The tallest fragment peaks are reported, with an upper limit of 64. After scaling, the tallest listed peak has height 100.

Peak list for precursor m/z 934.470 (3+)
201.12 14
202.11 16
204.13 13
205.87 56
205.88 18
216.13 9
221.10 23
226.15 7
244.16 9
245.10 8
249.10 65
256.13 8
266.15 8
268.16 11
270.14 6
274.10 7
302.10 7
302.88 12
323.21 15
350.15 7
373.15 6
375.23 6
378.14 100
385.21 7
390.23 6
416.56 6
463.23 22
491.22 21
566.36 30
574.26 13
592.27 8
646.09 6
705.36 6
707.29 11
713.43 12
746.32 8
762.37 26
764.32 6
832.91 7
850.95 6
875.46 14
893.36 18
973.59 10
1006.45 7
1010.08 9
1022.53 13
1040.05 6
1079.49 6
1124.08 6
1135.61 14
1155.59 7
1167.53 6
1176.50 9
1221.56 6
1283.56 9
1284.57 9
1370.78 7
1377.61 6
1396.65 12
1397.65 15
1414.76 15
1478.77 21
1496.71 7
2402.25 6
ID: QHEITDGEITSKPMVLFLGPW[Dioxidation]SVGK
Certainty: toss-up, 40%
Next best: none close
Precursor neutral mass: 2800.388 Da
Ion assignments: 204.13 (y2), 390.23 (y4), 705.36 (y6), 762.37 (y7), 875.46 (y8), 1022.53 (y9), 1135.61 (y10), 249.10 (b2-NH3), 378.14 (b3-NH3), 491.22 (b4-NH3), 592.27 (b5-NH3), 707.29 (b6-NH3), 764.32 (b7-NH3), 893.36 (b8-NH3), 1006.45 (b9-NH3), 268.16 (internal LGP), 274.10 (internal TDG), 302.10 (internal DGE), 373.15 (internal GPW[Dioxidation])

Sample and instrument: Source organism: Mus musculus. enzyme=trypsin. The mass spectrometer used was Q Exactive, with HCD as the fragmentation method.